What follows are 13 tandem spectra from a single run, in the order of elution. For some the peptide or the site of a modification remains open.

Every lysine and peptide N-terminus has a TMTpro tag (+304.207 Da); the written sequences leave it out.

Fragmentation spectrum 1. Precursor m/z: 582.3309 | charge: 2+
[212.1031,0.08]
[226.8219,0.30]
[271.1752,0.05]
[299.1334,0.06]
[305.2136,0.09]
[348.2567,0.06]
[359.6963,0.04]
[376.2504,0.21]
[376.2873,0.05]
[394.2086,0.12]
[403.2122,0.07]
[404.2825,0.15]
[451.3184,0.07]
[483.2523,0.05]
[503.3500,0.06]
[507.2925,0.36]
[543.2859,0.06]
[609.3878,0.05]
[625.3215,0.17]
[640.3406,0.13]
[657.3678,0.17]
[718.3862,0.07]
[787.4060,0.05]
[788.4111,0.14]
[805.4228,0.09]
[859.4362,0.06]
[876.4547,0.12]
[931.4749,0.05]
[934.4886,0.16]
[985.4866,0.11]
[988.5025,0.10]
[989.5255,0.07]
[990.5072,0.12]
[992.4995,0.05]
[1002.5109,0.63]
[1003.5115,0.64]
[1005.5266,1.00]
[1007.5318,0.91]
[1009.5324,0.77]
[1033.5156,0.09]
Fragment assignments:
271.18 → y2-NH3
299.13 → internal-PNS
305.21 → cleaved tag
348.26 → a1
376.25 → b1
483.25 → internal-PNSAL
507.29 → b2
543.29 → y5-NH3
640.34 → y6-NH3
657.37 → y6
718.39 → b4
787.41 → b5-H2O
788.41 → y7
805.42 → b5
859.44 → b6-NH3
876.45 → b6
Hits:
  AMPNSALR | 0.99

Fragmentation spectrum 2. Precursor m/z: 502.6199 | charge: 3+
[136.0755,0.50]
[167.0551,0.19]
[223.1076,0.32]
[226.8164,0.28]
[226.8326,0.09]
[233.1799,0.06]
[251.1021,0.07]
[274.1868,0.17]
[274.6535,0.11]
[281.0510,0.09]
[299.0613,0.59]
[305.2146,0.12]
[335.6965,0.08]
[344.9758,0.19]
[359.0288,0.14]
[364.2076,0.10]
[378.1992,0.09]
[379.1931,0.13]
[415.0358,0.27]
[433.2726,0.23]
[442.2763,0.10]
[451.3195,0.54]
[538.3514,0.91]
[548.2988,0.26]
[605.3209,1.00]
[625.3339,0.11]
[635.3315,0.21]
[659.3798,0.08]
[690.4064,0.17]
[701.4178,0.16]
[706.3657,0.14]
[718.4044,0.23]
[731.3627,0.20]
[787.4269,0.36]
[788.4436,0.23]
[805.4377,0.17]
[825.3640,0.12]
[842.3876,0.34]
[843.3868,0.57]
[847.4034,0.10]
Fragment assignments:
136.08 → imm(Y)
223.11 → internal-SY-CO
251.10 → internal-SY
305.21 → cleaved tag
433.27 → b1
451.32 → y1
538.35 → y2
548.30 → b2
605.32 → b3
690.41 → a4
701.42 → y3
718.40 → b4
787.43 → b5-H2O
788.44 → y4
805.44 → b5
Hits:
  QN(deam)GISYSK | 0.99

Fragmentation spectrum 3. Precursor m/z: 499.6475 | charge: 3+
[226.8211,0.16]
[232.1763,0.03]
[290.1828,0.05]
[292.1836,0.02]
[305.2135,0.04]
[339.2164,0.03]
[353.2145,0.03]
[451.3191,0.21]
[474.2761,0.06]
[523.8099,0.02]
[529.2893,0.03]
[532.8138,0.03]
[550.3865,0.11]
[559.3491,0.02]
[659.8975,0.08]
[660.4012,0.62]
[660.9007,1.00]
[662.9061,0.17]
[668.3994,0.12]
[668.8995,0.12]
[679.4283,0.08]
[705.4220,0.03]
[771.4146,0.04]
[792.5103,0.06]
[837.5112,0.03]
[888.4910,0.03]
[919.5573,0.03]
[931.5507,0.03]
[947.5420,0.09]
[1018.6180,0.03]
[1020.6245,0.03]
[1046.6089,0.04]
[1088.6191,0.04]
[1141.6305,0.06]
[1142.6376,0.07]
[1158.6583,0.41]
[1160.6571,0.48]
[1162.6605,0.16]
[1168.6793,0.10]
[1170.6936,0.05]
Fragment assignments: none made
Hits: unidentified

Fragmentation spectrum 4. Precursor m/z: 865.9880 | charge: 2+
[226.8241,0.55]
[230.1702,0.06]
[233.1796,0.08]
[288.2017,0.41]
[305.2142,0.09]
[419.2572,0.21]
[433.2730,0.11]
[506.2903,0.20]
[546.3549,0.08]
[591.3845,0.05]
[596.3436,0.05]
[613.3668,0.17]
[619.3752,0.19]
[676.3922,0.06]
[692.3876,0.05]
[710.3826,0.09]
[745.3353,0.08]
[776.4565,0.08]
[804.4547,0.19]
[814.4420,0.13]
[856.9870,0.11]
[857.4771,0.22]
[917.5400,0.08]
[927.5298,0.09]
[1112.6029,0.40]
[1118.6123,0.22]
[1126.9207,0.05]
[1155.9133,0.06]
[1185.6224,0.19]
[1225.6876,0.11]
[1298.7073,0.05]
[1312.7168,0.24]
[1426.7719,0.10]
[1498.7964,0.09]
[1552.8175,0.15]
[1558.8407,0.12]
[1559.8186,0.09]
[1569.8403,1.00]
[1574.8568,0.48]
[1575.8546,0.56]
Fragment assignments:
288.20 → y2
305.21 → cleaved tag
419.26 → b1
506.29 → b2
591.38 → a3
596.34 → y5-NH3
613.37 → y5
619.38 → b3
676.39 → b4
710.38 → y6-NH3
776.46 → a5
804.45 → b5
814.44 → y7
856.99 → precursor-H2O²⁺
857.48 → precursor-NH3²⁺
917.54 → b6
927.53 → y8
1112.60 → y10
1118.61 → b8
1225.69 → y11
1312.72 → y12
Hits:
  NSIGQLSNPVQ(deam)IR | 0.95

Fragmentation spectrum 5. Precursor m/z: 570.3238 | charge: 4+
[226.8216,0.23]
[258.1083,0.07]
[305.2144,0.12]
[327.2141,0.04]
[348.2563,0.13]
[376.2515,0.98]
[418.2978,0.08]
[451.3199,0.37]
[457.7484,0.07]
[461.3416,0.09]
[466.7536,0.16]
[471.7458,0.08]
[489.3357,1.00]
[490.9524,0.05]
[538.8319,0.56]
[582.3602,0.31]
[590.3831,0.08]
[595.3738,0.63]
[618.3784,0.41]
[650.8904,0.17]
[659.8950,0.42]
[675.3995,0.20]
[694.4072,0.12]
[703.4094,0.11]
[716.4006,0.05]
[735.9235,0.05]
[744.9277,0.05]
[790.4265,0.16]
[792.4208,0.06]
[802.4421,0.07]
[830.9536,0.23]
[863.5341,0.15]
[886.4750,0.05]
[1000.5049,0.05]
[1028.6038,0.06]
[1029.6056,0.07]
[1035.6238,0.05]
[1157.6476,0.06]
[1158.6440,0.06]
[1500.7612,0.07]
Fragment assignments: none made
Hits: no reliable match

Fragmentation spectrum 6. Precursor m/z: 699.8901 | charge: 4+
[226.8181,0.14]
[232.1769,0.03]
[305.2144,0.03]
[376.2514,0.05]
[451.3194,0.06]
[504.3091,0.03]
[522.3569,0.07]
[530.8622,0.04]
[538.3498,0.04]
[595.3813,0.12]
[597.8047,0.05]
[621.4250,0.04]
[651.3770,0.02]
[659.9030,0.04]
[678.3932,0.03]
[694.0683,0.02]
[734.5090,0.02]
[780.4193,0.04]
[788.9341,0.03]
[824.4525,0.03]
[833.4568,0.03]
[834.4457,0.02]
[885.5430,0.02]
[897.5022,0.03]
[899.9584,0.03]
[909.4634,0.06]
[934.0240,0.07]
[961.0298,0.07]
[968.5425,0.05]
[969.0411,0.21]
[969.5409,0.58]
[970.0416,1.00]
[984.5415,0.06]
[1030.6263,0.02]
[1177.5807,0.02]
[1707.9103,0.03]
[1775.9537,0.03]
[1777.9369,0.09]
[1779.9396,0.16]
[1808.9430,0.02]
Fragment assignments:
305.21 → cleaved tag
451.32 → y1
538.35 → y2
834.45 → b10²⁺
885.54 → y5
899.96 → b11²⁺
Hits:
  N(deam)GDGISQKEEMIPLHSK | 0.45
  NGDGISQ(deam)KEEMIPLHSK | 0.10

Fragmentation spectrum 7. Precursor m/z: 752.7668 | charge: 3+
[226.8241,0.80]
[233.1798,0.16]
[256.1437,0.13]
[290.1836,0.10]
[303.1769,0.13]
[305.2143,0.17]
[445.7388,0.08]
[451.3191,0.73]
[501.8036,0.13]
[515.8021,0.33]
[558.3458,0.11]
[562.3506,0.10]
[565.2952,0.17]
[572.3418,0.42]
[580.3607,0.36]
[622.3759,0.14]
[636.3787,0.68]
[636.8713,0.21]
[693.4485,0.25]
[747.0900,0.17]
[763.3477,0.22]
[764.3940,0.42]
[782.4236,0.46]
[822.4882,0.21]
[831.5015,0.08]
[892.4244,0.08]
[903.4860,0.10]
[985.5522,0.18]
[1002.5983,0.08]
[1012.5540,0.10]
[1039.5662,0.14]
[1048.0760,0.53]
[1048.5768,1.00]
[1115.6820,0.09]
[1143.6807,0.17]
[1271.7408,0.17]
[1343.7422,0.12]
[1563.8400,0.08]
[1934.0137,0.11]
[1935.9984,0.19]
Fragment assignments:
305.21 → cleaved tag
451.32 → y1
515.80 → b6²⁺
562.35 → y2-H2O
572.34 → b7²⁺
580.36 → y2
636.38 → b8²⁺
693.45 → y3
747.09 → precursor-NH3³⁺
782.42 → b10²⁺
822.49 → y4
831.50 → b4
903.49 → b12²⁺
985.55 → y5
1115.68 → a7
1143.68 → b7
1271.74 → b8
1563.84 → b10
Hits:
  LRQ(deam)QQALQYELEK | 0.50
  LRQQ(deam)QALQYELEK | 0.40

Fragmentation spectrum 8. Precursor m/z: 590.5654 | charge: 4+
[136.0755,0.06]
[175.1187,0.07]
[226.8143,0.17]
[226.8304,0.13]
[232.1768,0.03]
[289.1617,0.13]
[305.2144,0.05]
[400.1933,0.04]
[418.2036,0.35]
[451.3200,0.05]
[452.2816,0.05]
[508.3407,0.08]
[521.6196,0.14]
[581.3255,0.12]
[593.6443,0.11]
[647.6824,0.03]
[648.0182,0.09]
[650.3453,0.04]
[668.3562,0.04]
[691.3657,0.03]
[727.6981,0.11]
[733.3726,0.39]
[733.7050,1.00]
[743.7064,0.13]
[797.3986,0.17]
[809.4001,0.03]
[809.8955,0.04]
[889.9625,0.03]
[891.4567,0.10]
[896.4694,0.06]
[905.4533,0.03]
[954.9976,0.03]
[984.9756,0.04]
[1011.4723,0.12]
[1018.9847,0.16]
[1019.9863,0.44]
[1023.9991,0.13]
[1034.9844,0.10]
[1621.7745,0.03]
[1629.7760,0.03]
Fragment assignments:
136.08 → imm(Y)
175.12 → y1
289.16 → y3
305.21 → cleaved tag
400.19 → y4-H2O
418.20 → y4
452.28 → b1
521.62 → y11³⁺
581.33 → b2
593.64 → y13³⁺
650.35 → b3-H2O
668.36 → b3
797.40 → b4
889.96 → y13²⁺
896.47 → b5
Hits:
  FESEVYILSKDEGGR and a sodium ion in place of a proton (+21.982 Da), position not fixed by the fragments | 0.90

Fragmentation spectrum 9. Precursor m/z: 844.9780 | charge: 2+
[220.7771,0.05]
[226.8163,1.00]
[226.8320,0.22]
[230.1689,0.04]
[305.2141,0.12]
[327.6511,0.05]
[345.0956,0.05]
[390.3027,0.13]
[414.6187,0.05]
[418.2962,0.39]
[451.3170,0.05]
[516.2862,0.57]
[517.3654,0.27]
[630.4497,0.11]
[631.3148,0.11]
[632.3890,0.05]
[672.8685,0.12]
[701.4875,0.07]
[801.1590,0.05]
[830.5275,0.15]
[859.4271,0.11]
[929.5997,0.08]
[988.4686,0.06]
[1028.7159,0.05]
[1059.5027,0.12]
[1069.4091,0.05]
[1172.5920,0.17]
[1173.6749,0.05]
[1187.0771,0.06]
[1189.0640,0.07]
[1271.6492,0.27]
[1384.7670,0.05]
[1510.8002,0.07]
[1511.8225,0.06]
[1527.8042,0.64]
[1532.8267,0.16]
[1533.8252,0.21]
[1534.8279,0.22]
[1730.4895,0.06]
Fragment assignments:
305.21 → cleaved tag
390.30 → a1
418.30 → b1
516.29 → y5
517.37 → b2
630.45 → b3
631.31 → y6
701.49 → b4
830.53 → b5
859.43 → y8
929.60 → b6
988.47 → y9
1059.50 → y10
1172.59 → y11
1173.67 → b8
1271.65 → y12
Hits:
  IVLAEVQ(deam)DNGIGR | 0.99

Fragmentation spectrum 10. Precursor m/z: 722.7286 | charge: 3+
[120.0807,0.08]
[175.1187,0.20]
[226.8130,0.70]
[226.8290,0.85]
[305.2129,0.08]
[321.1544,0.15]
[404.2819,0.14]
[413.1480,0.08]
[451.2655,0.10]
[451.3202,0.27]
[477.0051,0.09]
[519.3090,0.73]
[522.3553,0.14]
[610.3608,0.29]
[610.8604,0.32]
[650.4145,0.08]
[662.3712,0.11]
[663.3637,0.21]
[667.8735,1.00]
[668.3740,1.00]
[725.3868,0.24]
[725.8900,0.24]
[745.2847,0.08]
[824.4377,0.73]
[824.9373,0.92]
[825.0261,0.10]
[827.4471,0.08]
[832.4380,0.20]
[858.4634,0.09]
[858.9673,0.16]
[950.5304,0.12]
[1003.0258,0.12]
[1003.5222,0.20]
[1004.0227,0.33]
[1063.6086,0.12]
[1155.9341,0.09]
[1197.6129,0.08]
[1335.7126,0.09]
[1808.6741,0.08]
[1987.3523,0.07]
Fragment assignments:
175.12 → y1
305.21 → cleaved tag
321.15 → y2-NH3
404.28 → b1
451.27 → y3
519.31 → b2
610.36 → y10²⁺
610.86 → y10²⁺ 13C
667.87 → y11²⁺
668.37 → y11²⁺ 13C
725.39 → y12²⁺
725.89 → y12²⁺ 13C
824.44 → y14²⁺
824.94 → y14²⁺ 13C
832.44 → b5
858.46 → b13²⁺
858.97 → b13²⁺ 13C
950.53 → y8
1063.61 → y9
Hits:
  VDPTN(deam)DRLSALVEIYR | 0.90

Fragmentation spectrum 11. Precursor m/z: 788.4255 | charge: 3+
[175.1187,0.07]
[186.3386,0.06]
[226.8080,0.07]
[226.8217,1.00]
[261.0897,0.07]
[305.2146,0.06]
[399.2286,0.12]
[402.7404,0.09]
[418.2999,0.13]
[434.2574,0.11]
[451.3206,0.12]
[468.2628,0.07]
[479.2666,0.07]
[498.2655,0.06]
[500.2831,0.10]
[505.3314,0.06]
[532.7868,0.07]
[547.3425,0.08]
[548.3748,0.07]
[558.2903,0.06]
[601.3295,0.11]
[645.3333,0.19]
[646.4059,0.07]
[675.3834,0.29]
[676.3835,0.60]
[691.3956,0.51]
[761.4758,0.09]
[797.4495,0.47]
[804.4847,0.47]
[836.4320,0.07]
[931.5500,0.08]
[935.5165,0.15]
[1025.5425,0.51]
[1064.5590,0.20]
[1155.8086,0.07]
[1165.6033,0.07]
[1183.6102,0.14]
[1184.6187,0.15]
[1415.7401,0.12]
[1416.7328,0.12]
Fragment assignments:
175.12 → y1
305.21 → cleaved tag
399.23 → y7²⁺
418.30 → b1
500.28 → y4
505.33 → b2
548.37 → a3
601.33 → y5
691.40 → b4
797.45 → y7
804.48 → b5
836.43 → y15²⁺
935.52 → b6
1064.56 → b7
Hits:
  ISADIMEVGTPM(ox)PVTPEVR at M+1 | 0.50
  ISADIM(ox)EVGTPMPVTPEVR at M+1 | 0.35

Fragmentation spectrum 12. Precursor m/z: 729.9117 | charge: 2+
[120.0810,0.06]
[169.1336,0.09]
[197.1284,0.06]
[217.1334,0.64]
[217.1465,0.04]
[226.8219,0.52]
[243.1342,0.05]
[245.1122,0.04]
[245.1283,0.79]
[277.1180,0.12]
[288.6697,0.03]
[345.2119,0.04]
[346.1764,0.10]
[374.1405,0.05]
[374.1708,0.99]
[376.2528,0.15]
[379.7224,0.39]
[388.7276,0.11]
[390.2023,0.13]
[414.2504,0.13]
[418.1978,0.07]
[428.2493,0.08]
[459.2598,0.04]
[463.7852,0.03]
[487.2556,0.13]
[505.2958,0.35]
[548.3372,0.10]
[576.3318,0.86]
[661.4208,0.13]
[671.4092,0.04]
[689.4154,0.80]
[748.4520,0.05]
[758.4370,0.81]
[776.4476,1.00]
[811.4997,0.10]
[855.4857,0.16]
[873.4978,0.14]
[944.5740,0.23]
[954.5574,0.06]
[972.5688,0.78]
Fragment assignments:
120.08 → imm(F)
169.13 → internal-PV-CO
197.13 → internal-PV
217.13 → internal-PF-CO
243.13 → y2
245.13 → internal-PF
376.25 → b1
390.20 → y3
487.26 → y4
505.30 → b2
548.34 → a3
576.33 → b3
661.42 → a4
671.41 → b4-H2O
689.42 → b4
748.45 → a5
758.44 → b5-H2O
776.45 → b5
855.49 → b6-H2O
873.50 → b6
944.57 → a7
954.56 → b7-H2O
972.57 → b7
Hits:
  AEAISPVPFE(-h2o)I | 0.85

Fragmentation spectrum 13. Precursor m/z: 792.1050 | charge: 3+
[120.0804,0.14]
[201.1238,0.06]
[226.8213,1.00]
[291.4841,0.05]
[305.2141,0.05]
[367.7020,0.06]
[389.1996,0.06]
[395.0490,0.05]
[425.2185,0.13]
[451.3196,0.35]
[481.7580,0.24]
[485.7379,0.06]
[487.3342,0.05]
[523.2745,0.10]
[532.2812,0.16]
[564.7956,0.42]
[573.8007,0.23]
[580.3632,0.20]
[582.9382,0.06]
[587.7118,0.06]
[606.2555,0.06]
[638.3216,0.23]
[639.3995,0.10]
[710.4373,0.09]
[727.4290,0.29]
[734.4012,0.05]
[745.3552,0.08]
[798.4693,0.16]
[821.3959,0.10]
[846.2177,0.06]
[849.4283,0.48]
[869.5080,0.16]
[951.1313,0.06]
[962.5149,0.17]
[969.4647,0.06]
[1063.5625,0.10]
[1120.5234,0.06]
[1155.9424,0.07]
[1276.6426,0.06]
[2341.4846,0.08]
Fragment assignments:
120.08 → imm(F)
305.21 → cleaved tag
451.32 → y1
580.36 → y2
727.43 → y3
734.40 → b5
798.47 → y4
849.43 → b6
869.51 → y5
962.51 → b7
1063.56 → b8
Hits:
  ATADADLTTEVIAAFEK | 0.99

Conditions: The proteins had been digested by trypsin. Acquisition was done on Orbitrap Fusion Lumos.